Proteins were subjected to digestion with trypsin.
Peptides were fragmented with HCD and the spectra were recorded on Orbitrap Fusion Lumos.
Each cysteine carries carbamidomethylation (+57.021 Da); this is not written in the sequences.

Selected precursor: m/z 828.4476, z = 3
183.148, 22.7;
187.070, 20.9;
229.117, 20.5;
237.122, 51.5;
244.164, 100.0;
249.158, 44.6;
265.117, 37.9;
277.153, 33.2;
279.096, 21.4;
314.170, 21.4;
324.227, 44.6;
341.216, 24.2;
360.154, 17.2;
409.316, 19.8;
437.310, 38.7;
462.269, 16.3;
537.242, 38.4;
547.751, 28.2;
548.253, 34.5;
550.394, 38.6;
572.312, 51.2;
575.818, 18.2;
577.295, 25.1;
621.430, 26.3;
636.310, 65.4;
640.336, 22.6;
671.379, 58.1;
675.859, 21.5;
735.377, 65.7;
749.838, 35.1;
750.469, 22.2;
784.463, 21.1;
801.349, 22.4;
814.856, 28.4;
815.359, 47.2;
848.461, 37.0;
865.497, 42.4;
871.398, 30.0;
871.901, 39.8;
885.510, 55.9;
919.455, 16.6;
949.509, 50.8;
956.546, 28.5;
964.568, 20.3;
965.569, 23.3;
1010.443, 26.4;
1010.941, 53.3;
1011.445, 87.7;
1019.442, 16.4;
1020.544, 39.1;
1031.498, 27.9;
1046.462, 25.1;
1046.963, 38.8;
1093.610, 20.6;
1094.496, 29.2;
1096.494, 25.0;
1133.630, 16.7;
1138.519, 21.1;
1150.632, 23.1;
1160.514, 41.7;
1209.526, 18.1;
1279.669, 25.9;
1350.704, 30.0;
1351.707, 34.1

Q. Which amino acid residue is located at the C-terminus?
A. The residue is arginine (R).

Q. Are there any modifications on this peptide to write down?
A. Yes; oxidation on M22.

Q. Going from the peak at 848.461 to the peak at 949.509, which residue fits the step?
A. The residue mass of threonine (T) is 101.048, which matches the gap of 101.048.

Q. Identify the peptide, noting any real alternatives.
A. PLLIIAEDVEGEALATLVVNTM(ox)R - 0.99

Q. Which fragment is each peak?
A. a2 183.148; internal-IAE 314.170; b3 324.227; a4 409.316; b4 437.310; y4 537.242; b5 550.394; y5-CH4SO 572.312; b6 621.430; y5 636.310; y6-CH4SO 671.379; y6 735.377; b7 750.469; y7-CH4SO 784.463; y7 848.461; b8 865.497; y8-CH4SO 885.510; y8 949.509; y9-CH4SO 956.546; b9 964.568; b9 isotope 965.569; y9 1020.544; b10 1093.610; y10 1133.630; b11 1150.632; b12 1279.669; b13 1350.704; b13 isotope 1351.707

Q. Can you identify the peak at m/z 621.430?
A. The peak at m/z 621.430 is b6: the first 6 residues (PLLIIA), charge 1+.

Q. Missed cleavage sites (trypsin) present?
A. Missed cleavages: none.

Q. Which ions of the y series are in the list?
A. y4, y5, y6, y7, y8, y9 and y10.